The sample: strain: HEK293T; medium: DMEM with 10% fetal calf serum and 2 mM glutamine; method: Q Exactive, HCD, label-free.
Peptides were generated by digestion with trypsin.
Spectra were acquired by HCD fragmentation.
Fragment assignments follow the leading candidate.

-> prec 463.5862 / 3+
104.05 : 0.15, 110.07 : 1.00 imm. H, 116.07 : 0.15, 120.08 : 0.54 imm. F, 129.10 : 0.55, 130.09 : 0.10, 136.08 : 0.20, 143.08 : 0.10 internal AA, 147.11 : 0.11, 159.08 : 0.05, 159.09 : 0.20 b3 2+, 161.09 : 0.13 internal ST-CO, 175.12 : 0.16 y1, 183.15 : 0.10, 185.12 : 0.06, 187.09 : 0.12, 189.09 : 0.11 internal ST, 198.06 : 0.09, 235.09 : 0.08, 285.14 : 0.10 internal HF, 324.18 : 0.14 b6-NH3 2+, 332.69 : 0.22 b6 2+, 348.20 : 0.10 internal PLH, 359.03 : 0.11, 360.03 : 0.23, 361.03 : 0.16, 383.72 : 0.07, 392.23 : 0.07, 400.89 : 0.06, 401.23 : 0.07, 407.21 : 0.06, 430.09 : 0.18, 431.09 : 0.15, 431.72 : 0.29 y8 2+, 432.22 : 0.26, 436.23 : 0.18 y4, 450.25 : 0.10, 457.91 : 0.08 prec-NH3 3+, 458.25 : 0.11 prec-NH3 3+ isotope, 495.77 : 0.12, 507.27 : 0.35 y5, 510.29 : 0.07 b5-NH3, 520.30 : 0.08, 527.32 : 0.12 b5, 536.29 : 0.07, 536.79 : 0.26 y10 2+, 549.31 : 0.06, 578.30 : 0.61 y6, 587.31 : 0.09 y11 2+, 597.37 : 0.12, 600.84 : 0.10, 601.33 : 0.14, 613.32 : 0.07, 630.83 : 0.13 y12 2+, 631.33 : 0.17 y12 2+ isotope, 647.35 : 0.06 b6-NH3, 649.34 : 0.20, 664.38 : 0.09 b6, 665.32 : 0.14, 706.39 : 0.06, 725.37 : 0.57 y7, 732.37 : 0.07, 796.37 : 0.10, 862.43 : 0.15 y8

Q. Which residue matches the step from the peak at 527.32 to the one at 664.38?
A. The residue matching the gap of 137.06 is histidine (H), residue mass 137.06.

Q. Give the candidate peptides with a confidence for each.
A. KSTPLHFAAGFGR, 0.99

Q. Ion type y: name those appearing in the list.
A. y1, y4, y5, y6, y7, y8, y10, y11 and y12.

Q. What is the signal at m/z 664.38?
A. m/z: 664.38 | Ion: b6 | Description: the first 6 residues (KSTPLH), charge 1+

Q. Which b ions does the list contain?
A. b3, b5 and b6.